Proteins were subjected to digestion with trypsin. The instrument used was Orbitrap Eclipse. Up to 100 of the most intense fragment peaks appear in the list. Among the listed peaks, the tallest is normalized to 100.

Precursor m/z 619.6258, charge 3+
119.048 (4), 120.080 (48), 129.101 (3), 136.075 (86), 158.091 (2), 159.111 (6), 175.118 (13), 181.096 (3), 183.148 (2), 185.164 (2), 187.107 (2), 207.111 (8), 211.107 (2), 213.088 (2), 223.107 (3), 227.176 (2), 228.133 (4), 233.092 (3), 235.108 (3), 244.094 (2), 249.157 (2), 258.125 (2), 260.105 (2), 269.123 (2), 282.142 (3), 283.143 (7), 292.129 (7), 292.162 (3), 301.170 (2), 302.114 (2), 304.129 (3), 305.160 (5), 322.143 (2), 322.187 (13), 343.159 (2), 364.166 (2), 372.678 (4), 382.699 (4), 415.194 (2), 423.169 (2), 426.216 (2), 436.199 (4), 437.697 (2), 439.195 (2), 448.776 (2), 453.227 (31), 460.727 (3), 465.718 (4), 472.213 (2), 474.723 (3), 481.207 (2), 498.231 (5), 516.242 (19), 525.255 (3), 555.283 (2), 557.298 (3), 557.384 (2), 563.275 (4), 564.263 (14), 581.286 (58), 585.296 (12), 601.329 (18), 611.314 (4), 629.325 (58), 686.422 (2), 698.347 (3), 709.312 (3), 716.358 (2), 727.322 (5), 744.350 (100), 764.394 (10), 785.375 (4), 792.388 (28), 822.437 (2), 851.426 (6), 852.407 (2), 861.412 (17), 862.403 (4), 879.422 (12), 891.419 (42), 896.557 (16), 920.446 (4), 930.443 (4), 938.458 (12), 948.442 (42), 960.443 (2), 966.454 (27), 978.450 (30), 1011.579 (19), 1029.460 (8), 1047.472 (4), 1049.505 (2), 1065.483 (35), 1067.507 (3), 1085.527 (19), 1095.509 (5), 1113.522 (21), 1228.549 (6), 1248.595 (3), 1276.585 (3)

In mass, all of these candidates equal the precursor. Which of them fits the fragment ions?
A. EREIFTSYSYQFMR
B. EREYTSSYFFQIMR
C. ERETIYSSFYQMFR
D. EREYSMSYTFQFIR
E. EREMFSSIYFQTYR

Option C. For the b and y ions, the match counts are 8 for A, 2 for B, 18 for C, 2 for D and 2 for E.

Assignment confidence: 99%
Fragment ions:
  120.08 imm. F
  136.08 imm. Y
  158.09 y1-NH3
  175.12 y1
  207.11 SF-CO internal
  235.11 SF internal
  260.11 QM internal
  269.12 b2-NH3
  292.13 YQ internal
  305.16 y2-NH3
  322.19 y2
  364.17 y5-NH3++
  372.68 y5++
  415.19 b3
  423.17 YQM internal
  436.20 y3-NH3
  437.70 y6-NH3++
  439.20 FYQ internal
  453.23 y3
  474.72 b8-H2O++
  498.23 b4-H2O
  516.24 b4
  563.28 y4-H2O
  564.26 y4-NH3
  581.29 y4
  601.33 a5
  611.31 b5-H2O
  629.33 b5
  727.32 y5-NH3
  744.35 y5
  764.39 a6
  792.39 b6
  851.43 a7
  861.41 b7-H2O
  879.42 b7
  891.42 y6
  938.46 a8
  948.44 b8-H2O
  960.44 y7-H2O
  966.45 b8
  978.45 y7
  1047.47 y8-H2O
  1065.48 y8
  1085.53 a9
  1095.51 b9-H2O
  1113.52 b9
  1228.55 y9
  1248.60 a10
  1276.59 b10